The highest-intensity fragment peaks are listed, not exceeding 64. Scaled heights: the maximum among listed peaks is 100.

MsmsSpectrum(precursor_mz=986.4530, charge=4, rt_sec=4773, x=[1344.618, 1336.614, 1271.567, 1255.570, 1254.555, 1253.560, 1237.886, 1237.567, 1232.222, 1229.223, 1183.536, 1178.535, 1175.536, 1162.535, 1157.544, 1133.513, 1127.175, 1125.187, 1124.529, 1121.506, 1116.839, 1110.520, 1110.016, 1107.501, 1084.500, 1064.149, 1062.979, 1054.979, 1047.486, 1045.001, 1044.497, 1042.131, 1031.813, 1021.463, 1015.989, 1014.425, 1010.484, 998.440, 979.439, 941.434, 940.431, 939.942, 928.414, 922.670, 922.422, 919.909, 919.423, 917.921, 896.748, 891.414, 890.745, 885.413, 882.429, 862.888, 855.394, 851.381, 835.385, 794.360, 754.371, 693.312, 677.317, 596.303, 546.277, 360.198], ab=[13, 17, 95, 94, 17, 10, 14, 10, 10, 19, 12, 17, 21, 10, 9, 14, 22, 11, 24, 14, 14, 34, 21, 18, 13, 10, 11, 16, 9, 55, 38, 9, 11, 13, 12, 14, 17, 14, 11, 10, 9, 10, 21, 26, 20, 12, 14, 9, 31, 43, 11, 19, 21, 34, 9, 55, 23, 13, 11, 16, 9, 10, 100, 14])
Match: VSAPPGSSAQQNM(+15.99)PPQMMGGPIQASAEVAQQGTM(+15.99)WQGR 45%; alternatively VSAPPGSSAQQNMPPQM(+15.99)MGGPIQASAEVAQQGTM(+15.99)WQGR 45%
Species: Mus musculus
Observed mass: 3941.783 Da
Marked peaks, assuming the first: 360.198 -> y3; 546.277 -> y4; 596.303 -> b7; 693.312 -> y5; 754.371 -> b9; 794.360 -> y6; 851.381 -> y7; 882.429 -> b10; 979.439 -> y8; 1010.484 -> b11; 1015.989 -> y19^2; 1044.497 -> y20^2; 1045.001 -> y20^2 13C; 1107.501 -> y9; 1110.016 -> y21^2; 1110.520 -> y21^2 13C; 1124.529 -> b12; 1175.536 -> y22^2; 1178.535 -> y10; 1253.560 -> b13-18; 1271.567 -> b13; 1336.614 -> y25^2

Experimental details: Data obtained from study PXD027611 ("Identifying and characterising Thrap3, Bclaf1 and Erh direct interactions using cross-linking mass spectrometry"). organism=Mus musculus. Conditions of this sample: strain: mouse embryonic stem cells; material: nuclear extract; treatment: DSSO cross-linking; extract: anti-ARID1A immunoprecipitation, high-pH reversed-phase fractionated. Protease: trypsin. Note that the data were acquired on Orbitrap Fusion Lumos with CID fragmentation.